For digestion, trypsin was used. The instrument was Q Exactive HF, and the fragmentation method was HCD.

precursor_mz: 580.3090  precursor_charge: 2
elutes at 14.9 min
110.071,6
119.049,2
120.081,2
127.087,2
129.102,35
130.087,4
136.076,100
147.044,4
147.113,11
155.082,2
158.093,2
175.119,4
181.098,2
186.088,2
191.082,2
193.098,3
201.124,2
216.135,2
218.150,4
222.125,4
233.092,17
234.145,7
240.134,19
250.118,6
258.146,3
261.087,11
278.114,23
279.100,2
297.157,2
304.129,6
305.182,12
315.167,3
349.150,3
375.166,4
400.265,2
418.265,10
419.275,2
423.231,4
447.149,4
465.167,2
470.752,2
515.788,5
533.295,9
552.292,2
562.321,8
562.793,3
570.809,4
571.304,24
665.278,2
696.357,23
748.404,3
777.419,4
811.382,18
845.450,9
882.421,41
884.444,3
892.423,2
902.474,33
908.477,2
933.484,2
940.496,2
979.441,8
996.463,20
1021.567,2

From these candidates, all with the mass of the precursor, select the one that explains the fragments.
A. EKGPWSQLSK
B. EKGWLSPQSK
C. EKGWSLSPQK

Selected: A, EKGPWSQLSK.

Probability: 0.99
Explained peaks: 129.102: y1-H2O, 902.474: y8, 571.304: precursor-H2O++, 240.134: b2-H2O, 147.113: y1, 845.450: y7, 562.321: y5, 234.145: y2, 515.788: y9++, 423.231: y7++, 130.087: y1-NH3, 315.167: b3, 748.404: y6, 258.146: b2, 297.157: b3-H2O, 216.135: y2-H2O